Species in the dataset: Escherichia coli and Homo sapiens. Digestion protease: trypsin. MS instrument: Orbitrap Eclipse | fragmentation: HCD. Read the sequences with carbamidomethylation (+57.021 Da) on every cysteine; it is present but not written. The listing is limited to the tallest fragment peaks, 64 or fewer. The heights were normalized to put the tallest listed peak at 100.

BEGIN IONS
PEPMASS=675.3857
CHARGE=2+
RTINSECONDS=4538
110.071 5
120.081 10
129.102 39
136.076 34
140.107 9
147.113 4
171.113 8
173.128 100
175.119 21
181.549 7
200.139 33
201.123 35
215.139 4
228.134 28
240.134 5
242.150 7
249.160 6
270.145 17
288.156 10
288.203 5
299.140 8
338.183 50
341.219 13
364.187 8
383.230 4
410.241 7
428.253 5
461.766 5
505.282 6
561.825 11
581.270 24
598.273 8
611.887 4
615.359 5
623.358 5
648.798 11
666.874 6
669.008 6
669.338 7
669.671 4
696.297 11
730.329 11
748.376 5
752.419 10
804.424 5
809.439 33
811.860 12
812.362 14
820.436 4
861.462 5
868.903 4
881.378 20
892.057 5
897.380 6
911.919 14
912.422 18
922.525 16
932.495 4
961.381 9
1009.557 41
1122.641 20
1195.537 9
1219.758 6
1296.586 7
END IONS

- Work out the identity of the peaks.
  110.071 immonium H, 175.119 y1, 200.139 a2, 228.134 b2, 341.219 b3, 410.241 b4-H2O, 428.253 b4, 461.766 y8^2+, 505.282 y9^2+, 561.825 y10^2+, 615.359 y5, 666.874 precursor-NH3^2+, 752.419 y6, 809.439 y7, 922.525 y8, 1009.557 y9, 1122.641 y10

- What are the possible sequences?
    NLLSLGHNNIVR | very strong, 99%